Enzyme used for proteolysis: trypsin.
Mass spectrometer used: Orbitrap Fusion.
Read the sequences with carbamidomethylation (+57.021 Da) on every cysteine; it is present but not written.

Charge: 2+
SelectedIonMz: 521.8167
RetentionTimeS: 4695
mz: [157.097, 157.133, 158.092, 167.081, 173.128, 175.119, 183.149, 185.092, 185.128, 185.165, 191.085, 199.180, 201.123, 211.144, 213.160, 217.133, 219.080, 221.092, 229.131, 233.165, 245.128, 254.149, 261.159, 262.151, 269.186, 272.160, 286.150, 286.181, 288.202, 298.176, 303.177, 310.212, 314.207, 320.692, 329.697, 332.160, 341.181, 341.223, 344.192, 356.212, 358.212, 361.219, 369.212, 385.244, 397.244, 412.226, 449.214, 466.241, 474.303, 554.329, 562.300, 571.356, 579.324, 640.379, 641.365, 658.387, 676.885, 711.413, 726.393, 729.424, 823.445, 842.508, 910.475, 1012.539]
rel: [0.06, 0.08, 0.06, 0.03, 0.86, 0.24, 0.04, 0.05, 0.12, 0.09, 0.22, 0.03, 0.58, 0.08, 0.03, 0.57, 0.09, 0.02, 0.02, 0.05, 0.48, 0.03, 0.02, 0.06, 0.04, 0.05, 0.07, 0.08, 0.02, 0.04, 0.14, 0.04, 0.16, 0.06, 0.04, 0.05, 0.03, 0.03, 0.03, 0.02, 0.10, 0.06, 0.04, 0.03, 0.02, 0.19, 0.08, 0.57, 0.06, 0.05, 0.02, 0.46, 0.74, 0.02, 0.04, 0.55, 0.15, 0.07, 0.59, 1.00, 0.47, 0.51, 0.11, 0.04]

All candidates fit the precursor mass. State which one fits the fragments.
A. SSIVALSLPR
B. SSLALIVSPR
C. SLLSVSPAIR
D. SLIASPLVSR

D; SLIASPLVSR. How many b and y ions match? 3 for A, 3 for B, 6 for C and 13 for D.

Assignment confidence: confident, 99%
Identified fragments: 729.424 = y7, 173.128 = a2, 201.123 = b2, 658.387 = y6, 842.508 = y8, 571.356 = y5, 175.119 = y1, 314.207 = b3, 185.128 = internal IA, 185.165 = internal LV-CO, 286.181 = y5 2+, 157.133 = internal IA-CO, 211.144 = internal PL, 711.413 = y7-H2O, 320.692 = y6-H2O 2+, 361.219 = y3, 158.092 = y1-NH3, 157.097 = internal SP-CO, 474.303 = y4, 262.151 = y2, 185.092 = internal SP, 272.160 = internal IAS, 554.329 = y5-NH3, 298.176 = internal SPL, 183.149 = internal PL-CO, 310.212 = internal PLV, 329.697 = y6 2+, 641.365 = y6-NH3, 369.212 = internal IASP, 344.192 = y3-NH3, 385.244 = b4, 167.081 = internal SP-H2O, 254.149 = internal IAS-H2O, 213.160 = internal LV, 397.244 = internal SPLV, 356.212 = y7-H2O 2+, 640.379 = y6-H2O
Further peaks fit a co-eluting peptide: MSPFIYGAR/2 at m/z 521.26, with 219.080 = b2, 303.177 = y3, 466.241 = y4, 579.324 = y5, 726.393 = y6, 823.445 = y7, 910.475 = y8